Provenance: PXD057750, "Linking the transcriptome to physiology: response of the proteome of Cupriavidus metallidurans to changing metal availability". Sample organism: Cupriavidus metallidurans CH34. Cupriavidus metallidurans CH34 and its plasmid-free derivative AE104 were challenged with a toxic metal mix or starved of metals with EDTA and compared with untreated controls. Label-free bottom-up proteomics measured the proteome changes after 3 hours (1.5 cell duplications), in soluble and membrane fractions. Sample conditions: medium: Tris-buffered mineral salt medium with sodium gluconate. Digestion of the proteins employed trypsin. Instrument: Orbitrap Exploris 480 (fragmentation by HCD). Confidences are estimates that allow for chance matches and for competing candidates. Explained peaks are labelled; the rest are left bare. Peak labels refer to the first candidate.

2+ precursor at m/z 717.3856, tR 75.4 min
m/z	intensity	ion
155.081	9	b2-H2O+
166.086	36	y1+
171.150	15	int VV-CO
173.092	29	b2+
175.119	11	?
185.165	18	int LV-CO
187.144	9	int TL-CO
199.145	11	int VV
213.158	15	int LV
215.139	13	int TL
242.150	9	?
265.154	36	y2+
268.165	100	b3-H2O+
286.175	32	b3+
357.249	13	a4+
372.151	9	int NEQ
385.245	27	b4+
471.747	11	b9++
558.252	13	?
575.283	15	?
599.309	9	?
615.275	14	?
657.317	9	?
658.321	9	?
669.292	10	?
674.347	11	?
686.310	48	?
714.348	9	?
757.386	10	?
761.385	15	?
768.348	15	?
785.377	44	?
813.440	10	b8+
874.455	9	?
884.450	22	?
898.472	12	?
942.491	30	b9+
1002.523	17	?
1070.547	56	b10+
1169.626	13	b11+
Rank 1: ATLVADKNEQVVF [secure]
Elemental formula: C64H104N16O21
Calculated monoisotopic mass: 1432.7562 Da
Precursor mass error: +0.3 ppm
Backbone bonds with an ion: 8 of 12
From protein: Large ribosomal subunit protein uL23 (rplW, Q1LI39)
Position in protein: 24-36
Protein's organism: Cupriavidus metallidurans
Neutral mass: 1432.757 Da
Peptide ends: one end was not made by the enzyme
Residues whose order the peaks leave open: A1-T2, A5-N8